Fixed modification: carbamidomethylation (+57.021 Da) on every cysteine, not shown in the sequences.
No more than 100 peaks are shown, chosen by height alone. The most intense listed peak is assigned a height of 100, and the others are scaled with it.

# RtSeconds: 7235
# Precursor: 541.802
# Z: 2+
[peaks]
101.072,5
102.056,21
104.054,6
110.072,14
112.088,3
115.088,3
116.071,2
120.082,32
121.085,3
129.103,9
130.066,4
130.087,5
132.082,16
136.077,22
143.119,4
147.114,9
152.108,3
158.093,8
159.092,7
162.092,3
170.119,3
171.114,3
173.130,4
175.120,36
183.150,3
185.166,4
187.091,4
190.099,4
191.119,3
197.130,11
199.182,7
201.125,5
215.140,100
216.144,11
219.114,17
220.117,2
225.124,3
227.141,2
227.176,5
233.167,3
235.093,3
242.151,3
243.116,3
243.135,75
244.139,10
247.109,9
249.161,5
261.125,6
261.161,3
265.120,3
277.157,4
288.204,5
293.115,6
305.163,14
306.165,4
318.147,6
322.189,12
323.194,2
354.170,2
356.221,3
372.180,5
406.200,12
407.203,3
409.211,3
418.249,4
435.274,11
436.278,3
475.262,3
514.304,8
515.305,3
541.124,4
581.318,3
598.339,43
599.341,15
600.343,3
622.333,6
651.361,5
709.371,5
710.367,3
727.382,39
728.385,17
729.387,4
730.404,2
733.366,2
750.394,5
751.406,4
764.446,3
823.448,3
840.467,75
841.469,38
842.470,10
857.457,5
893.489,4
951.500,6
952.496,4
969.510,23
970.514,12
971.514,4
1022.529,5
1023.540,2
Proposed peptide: LELEYIFR (99%)
Modifications: none; Cleavages seen: 7 of 7; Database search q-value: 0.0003; Observed mass: 1081.589 Da
Assignments: 102.06 is imm. E, 112.09 is imm. R-NH3, 120.08 is imm. F, 121.09 is imm. F 13C, 136.08 is imm. Y, 158.09 is y1-NH3, 175.12 is y1, 215.14 is a2, 216.14 is a2 13C, 225.12 is b2-H2O, 233.17 is IF-CO internal, 243.14 is b2, 244.14 is b2 13C, 249.16 is YI-CO internal, 261.16 is IF internal, 265.12 is EY-CO internal, 277.16 is YI internal, 293.12 is EY internal, 305.16 is y2-NH3, 306.17 is y2-NH3 13C, 322.19 is y2, 323.19 is y2 13C, 354.17 is ELE-H2O internal, 356.22 is b3, 372.18 is ELE internal, 406.20 is LEY internal, 407.20 is LEY internal 13C, 418.25 is y3-NH3, 435.27 is y3, 436.28 is y3 13C, 581.32 is y4-NH3, 598.34 is y4, 599.34 is y4 13C, 600.34 is y4 13C2, 709.37 is y5-H2O, 727.38 is y5, 728.39 is y5 13C, 729.39 is y5 13C2, 823.45 is y6-NH3, 840.47 is y6, 841.47 is y6 13C, 842.47 is y6 13C2, 951.50 is y7-H2O, 952.50 is y7-H2O 13C, 969.51 is y7, 970.51 is y7 13C, 971.51 is y7 13C2

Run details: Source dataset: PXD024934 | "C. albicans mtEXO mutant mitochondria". This one is from Candida albicans. Proteins were subjected to digestion with trypsin. Instrument: LTQ Orbitrap Elite, HCD.